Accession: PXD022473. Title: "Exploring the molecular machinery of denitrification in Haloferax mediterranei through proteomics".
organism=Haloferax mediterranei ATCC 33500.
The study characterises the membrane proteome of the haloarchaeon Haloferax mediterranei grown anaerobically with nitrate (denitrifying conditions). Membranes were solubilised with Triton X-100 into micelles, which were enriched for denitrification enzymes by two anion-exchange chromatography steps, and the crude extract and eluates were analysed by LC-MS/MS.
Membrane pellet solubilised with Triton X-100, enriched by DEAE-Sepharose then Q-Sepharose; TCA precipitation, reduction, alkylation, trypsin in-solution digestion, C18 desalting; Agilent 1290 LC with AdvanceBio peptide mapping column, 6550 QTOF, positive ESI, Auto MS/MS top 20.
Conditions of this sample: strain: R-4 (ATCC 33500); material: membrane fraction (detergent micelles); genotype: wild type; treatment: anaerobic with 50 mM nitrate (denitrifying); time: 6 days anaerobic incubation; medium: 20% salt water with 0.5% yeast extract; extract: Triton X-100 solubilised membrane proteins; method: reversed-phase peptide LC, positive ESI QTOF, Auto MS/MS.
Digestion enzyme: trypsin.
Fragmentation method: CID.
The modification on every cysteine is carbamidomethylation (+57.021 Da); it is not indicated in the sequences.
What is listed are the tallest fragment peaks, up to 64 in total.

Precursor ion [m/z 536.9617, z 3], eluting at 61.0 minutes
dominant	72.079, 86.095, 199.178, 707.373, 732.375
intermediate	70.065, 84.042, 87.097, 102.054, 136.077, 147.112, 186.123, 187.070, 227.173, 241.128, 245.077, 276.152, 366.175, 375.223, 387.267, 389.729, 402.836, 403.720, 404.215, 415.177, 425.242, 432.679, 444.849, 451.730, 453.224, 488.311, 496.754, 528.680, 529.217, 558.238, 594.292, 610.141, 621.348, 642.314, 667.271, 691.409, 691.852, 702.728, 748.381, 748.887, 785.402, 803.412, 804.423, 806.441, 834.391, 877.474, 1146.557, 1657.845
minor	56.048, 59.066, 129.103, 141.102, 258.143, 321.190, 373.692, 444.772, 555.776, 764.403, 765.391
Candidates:
#1 LLVHEDVADELVEK (confidence 0.90)
Mods: none
Elemental formula: C71H117N17O25
Calculated monoisotopic mass: 1607.8407 Da
Precursor error: +14.0 ppm
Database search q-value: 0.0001
Protein: Aldehyde dehydrogenase (aldY5, I3RB84)
Protein's organism: Haloferax mediterranei
Neutral mass: 1607.863 Da
Labelled peaks:
  147.112 y1
  276.152 y2
  375.223 y3
  488.311 y4
  732.375 y6
  803.412 y7
  1146.557 y10
  642.314 y11 2+
  691.852 y12 2+
  748.381 y13 2+
  227.173 b2
  707.373 b6
  806.441 b7
  403.720 b7 2+
  877.474 b8
  496.754 b9 2+
  129.103 y1-H2O
  258.143 y2-H2O
  785.402 y7-H2O
  199.178 a2
  187.070 int AD
  245.077 int ED
  366.175 int VHE
  72.079 imm(V)
  86.095 imm(L/I)
  102.054 imm(E)
  87.097 imm(L/I) M+1
  748.887 y13 2+ M+1